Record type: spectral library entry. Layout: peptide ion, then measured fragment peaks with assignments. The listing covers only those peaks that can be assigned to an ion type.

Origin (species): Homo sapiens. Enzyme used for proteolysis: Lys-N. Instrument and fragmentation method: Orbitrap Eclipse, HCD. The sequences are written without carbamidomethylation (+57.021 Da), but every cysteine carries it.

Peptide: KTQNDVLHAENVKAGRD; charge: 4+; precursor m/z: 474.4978
366.1849	28	y10^3+
418.2021	97	y4
470.2451	39	precursor-NH3^4+
480.2473	41	y9^2+
546.2956	44	y5
548.7788	100	y10^2+
587.2769	39	b5
605.3194	30	y11^2+
625.8094	26	b11^2+
759.3989	18	y7
769.3948	22	y14^2+
888.4460	17	y8
959.4848	18	y9
Confidence: 99%